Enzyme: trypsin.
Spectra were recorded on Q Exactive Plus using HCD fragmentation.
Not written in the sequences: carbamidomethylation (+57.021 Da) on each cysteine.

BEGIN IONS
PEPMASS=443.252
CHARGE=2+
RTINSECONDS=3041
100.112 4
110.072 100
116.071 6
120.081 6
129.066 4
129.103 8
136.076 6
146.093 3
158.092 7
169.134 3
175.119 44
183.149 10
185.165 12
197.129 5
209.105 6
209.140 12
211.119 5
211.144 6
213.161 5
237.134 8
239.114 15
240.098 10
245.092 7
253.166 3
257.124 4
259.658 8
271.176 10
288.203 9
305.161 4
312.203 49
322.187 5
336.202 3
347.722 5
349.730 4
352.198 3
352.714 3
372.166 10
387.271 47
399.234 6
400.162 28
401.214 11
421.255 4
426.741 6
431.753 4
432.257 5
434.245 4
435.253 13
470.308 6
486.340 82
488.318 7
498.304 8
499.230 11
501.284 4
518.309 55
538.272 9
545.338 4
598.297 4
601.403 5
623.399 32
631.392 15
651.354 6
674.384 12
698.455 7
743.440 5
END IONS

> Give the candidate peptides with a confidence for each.
[Formyl]-YAHVVLR
Confidence in the match: fairly confident, 85%

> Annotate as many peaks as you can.
110.072 (H immonium) | 136.076 (Y immonium) | 158.092 (y1-NH3) | 175.119 (y1) | 185.165 (int VL-CO) | 209.105 (int AH) | 209.140 (int HV-CO) | 213.161 (int VL) | 237.134 (int HV) | 245.092 (b2-H2O) | 271.176 (y2-NH3) | 288.203 (y2) | 312.203 (y5 2+) | 336.202 (int HVV) | 347.722 (y6 2+) | 372.166 (a3) | 387.271 (y3) | 400.162 (b3) | 434.245 (precursor-H2O 2+) | 486.340 (y4) | 499.230 (b4) | 598.297 (b5) | 623.399 (y5)

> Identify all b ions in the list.
b3, b4 and b5.

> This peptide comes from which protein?
Small ribosomal subunit protein uS13 (RPS18, P62269), residues 40 to 46.

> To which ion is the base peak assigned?
m/z 110.072 is labelled H immonium, which refers to the immonium ion of histidine.

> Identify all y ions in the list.
y1, y2, y3, y4, y5 and y6.